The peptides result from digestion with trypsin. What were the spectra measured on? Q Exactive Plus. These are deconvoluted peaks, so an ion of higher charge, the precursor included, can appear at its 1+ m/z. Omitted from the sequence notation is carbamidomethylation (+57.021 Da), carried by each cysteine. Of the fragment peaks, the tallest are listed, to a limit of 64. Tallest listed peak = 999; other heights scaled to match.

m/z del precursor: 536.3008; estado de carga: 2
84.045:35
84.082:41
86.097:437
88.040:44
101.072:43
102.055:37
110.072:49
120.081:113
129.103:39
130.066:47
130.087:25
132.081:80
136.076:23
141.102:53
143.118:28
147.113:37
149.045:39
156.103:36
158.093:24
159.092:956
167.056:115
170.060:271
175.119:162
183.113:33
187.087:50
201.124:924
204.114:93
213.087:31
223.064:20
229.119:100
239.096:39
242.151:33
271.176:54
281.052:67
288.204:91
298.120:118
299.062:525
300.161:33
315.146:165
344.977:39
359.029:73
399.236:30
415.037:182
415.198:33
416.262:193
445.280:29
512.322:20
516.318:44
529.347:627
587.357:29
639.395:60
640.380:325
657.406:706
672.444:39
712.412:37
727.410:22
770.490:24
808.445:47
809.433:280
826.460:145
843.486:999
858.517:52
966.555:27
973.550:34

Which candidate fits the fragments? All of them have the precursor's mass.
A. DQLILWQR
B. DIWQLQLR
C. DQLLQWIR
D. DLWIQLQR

Candidate B: DIWQLQLR. Matched b and y fragment ions: 1 for A, 8 for B, 2 for C and 6 for D.

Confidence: high, 99%
Fragment matches:
175.119 → y1 +R
288.204 → y2 +L
416.262 → y3 +Q
529.347 → y4 +L
657.406 → y5 +Q
843.486 → y6 +W
229.119 → b2 +DI
415.198 → b3 +W
158.093 → y1-NH3
271.176 → y2-NH3
399.236 → y3-NH3
512.322 → y4-NH3
640.380 → y5-NH3
826.460 → y6-NH3
88.040 → a1
201.124 → a2
242.151 → int QL
315.146 → int WQ
84.045 → imm(Q-NH3)
86.097 → imm(L/I)
101.072 → imm(Q)
159.092 → imm(W)